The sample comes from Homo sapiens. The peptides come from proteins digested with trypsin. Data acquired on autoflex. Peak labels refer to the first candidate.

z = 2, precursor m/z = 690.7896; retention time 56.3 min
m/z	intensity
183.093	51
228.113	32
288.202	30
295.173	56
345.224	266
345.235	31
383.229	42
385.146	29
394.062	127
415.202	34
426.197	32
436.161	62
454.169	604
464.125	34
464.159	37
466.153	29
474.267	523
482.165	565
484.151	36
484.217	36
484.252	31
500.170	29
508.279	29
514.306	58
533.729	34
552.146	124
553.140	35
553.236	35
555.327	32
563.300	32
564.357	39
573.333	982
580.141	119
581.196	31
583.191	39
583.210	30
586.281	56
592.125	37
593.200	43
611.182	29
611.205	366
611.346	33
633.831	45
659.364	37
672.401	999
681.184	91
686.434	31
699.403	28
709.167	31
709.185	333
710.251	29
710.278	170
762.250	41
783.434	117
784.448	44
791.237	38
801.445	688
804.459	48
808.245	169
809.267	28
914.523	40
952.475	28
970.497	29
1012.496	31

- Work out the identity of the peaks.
  288.20 -> y2+ +LR, 345.22 -> y3+ +G, 474.27 -> y4+ +E, 573.33 -> y5+ +V, 672.40 -> y6+ +V, 801.45 -> y7+ +E, 394.06 -> b3+ +[Gln->pyro-Glu]-QDS[Phospho], 580.14 -> b4+ +W, 709.19 -> b5+ +E, 808.25 -> b6+ +V, 555.33 -> y5-H2O+, 783.43 -> y7-H2O+, 970.50 -> y8-NH3+, 482.17 -> b4-H3PO4+, 611.21 -> b5-H3PO4+, 710.28 -> b6-H3PO4+, 552.15 -> a4+

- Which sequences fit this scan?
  {"[Gln->pyro-Glu]-QDS[Phospho]WEVVEGLR": "99%"}

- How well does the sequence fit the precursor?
  By calculation the m/z is 690.7952, which means an error of -8.1 ppm.

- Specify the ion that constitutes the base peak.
  m/z 672.401 = y6+; the last 6 residues (VVEGLR), charge 1+.

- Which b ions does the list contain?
  b3, b4, b5 and b6.

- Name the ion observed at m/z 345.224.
  The peak at m/z 345.224 is assigned to y3+, which represents the last 3 residues (GLR), charge 1+.